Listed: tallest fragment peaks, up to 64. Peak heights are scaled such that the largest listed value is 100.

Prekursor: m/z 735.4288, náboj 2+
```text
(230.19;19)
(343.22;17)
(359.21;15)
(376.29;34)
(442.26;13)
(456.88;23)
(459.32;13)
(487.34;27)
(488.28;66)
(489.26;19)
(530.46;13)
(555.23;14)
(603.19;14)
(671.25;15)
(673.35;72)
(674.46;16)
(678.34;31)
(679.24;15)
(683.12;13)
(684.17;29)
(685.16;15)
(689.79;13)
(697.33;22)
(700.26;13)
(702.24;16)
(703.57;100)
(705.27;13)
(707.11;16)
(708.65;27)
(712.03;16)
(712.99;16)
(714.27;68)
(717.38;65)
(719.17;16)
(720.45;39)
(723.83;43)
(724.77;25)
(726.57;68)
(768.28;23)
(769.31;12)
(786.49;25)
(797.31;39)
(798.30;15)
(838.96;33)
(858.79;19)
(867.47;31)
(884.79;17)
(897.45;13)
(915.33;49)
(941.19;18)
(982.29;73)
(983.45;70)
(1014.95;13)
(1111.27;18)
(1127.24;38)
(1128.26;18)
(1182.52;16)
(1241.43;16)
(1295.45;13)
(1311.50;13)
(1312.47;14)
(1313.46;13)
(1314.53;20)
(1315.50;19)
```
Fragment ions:
| m/z | ion |
|---|---|
| 343.22 | b1 |
| 359.21 | y3 |
| 459.32 | a3 |
| 487.34 | b3 |
| 488.28 | y4 |
| 489.26 | y4 iso1 |
| 603.19 | y5 |
| 697.33 | b5 |
| 702.24 | y6 |
| 726.57 | parent-H2O(2+) |
| 768.28 | b6 |
| 769.31 | b6 iso1 |
| 867.47 | b7 |
| 982.29 | b8 |
| 983.45 | y9 |
| 1127.24 | y11 |
| 1128.26 | y11 iso1 |
| 1182.52 | b10 |
| 1295.45 | b11 |
Ranking:
- [TMT6plex]-LGSPLAVDEALR: 99%
Modifications: a TMT 6/10/11-plex tag on the N-terminus
Elemental formula: C62[13C]4H113N16[15N]O20
Calculated monoisotopic mass: 1468.8452 Da
Precursor mass error: -1.5 ppm
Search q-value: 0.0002
Protein's organism: Homo sapiens

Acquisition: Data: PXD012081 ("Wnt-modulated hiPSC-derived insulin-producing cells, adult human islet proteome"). The material is from Homo sapiens. enzyme=trypsin. Instrument used: Orbitrap Fusion. Fragmentation used: CID. MS2 resolution: low (0.5 m/z tolerance).